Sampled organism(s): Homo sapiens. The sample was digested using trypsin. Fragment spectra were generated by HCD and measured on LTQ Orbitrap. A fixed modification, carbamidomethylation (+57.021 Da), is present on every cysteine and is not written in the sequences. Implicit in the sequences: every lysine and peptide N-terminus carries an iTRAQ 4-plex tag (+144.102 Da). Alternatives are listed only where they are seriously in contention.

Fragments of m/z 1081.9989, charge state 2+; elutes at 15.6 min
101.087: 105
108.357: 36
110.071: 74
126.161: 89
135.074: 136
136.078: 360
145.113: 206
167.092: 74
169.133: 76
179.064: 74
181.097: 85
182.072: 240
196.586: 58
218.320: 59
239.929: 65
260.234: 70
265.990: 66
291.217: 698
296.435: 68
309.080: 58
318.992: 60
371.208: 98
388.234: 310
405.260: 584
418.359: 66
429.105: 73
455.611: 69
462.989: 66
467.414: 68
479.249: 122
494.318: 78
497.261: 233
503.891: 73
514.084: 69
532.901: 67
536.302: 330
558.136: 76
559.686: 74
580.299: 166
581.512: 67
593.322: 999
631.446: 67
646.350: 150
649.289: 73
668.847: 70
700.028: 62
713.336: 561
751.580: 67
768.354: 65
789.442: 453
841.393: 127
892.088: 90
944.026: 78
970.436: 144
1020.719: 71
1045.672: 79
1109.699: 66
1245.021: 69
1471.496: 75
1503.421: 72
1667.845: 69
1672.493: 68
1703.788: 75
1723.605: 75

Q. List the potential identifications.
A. HSQTDQEPM(ox)CPVGMNK, probability 99%

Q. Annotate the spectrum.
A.
- y1, 291.217
- y2, 405.260
- y3, 536.302
- y4, 593.322
- y6, 789.442
- b3, 497.261
- b5, 713.336
- b6, 841.393
- b7, 970.436
- y2-NH3, 388.234
- b3-H2O, 479.249
- b4-H2O, 580.299
- immonium H, 110.071

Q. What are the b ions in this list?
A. b3, b5, b6 and b7.

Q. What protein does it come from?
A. Collagen alpha-2(IV) chain (COL4A2, P08572), residues 1495 to 1510.

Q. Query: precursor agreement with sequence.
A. m/z (calc) = 1081.9972; error = +1.6 ppm.

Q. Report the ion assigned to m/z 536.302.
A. mz=536.302; ion=y3; description=the last 3 residues (MNK), charge 1+